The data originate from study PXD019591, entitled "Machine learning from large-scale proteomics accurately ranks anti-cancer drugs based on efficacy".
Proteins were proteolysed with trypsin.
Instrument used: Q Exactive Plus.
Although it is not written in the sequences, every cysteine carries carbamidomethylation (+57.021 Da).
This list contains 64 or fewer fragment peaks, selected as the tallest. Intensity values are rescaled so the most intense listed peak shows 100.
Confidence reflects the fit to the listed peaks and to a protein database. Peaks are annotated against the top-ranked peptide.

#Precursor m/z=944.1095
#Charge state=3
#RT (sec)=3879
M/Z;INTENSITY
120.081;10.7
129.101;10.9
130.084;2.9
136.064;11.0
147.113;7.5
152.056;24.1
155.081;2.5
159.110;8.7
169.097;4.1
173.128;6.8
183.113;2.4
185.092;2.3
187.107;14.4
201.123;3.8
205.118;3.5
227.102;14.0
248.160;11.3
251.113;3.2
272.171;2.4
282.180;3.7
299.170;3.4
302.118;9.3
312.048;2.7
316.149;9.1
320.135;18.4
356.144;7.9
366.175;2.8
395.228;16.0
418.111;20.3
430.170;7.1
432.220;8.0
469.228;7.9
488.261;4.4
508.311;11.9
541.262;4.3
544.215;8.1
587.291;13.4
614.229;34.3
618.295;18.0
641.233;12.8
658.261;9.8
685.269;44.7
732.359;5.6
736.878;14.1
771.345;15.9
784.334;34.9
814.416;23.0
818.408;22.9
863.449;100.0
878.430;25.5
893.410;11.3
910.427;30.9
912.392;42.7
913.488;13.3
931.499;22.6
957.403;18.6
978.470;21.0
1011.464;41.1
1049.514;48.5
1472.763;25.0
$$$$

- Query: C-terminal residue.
  Lysine [K].

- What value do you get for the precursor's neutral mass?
  The value is 2829.307 Da, the product of (m/z − 1.00728) and 3.

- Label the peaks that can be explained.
  120.08 F immonium, 129.10 y1-H2O, 130.08 y1-NH3, 147.11 y1, 155.08 int. PG, 227.10 int. PE, 248.16 y2, 251.11 b2, 299.17 int. AVQ, 302.12 int. PGM(+15.99), 320.14 b3-H3PO4, 356.14 int. PEE, 395.23 y3, 418.11 b3, 469.23 int. PEEL, 508.31 y4, 544.22 int. PGM(+15.99)QN, 587.29 b6-H3PO4, 614.23 b5, 658.26 int. PGM(+15.99)QNN, 685.27 b6, 784.33 b7, 814.42 b8-H3PO4, 863.45 y7, 878.43 y16-CH4SO²⁺, 910.43 y16²⁺, 912.39 b8, 913.49 b9-H3PO4, 978.47 y8, 1011.46 b9, 1049.51 y9

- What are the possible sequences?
  (+42.01)-AHS(+79.97)PVAVQVPGM(+15.99)QNNIADPEELFTK
Conf.: confident

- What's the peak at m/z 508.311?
  m/z 508.311 represents y4, namely the last 4 residues (LFTK), charge 1+.